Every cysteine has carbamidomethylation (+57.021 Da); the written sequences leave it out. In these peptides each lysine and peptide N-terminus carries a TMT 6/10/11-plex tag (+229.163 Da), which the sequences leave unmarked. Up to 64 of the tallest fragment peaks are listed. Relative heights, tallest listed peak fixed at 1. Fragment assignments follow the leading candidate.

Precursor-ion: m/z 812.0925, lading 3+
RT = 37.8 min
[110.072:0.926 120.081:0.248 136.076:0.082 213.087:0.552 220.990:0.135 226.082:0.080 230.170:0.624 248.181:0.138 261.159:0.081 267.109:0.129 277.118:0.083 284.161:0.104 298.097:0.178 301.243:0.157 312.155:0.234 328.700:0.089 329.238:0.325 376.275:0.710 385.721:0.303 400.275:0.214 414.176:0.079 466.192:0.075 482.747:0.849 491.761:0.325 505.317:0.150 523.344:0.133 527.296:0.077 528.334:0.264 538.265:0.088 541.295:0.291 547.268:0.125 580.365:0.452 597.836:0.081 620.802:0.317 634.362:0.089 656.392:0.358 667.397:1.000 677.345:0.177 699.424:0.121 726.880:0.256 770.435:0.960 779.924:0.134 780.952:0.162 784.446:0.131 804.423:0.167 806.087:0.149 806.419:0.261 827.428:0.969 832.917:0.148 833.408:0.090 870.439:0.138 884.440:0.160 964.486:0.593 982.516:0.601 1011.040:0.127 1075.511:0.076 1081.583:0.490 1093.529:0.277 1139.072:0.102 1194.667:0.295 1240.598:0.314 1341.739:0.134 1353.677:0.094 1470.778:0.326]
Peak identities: y1 +K (376.28) | y2 +F (523.34) | y3 +G (580.37) | y4 +S (667.40) | y5 +C (827.43) | y6 +H (964.49) | y6^2 (482.75) | y7 +E (1093.53) | y7^2 (547.27) | y8 +F (1240.60) | y8^2 (620.80) | y9 +I (1353.68) | y9^2 (677.35) | y10^2 +V (726.88) | y12^2 +PD (832.92) | b1 +V (329.24) | b2 +A (400.28) | b3 +Q (528.33) | b4 +Q (656.39) | b5 +N (770.44) | b7 +PD (982.52) | b8 +V (1081.58) | b9 +I (1194.67) | b10 +F (1341.74) | b11 +E (1470.78) | b12^2 +H (804.42) | b13^2 +C (884.44) | y7-18 (1075.51) | y7-18^2 (538.27) | a1 (301.24) | prec-18^3 (806.09) | prec-17^3 (806.42) | internal-PD (213.09) | internal-IF (261.16) | internal-EH (267.11) | internal-FE (277.12) | internal-HC (298.10) | internal-PDV (312.16) | internal-FEH (414.18) | imm(H) (110.07) | imm(F) (120.08) | intact tag (230.17)
Ranked matches:
1) VAQQNPDVIFEHCSGFK, probability 99%
Elemental formula: C103[13C]8H170N26[15N]2O31S
Theoretical neutral mass: 2433.2517 Da
Explained intensity: 83%
Bond coverage: 15 of 16
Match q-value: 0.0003
Protein match: BMP family ABC transporter substrate-binding protein (DQK91_01575, A0A6P1ZQ49)
Location: 104-120
Observed mass: 2433.256 Da

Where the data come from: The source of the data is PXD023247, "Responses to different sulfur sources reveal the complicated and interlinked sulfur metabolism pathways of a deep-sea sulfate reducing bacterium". Organism: Oceanidesulfovibrio marinus. Protein digestion was performed with trypsin. The peptide ions were fragmented by HCD; the mass spectrometer was Q Exactive Plus.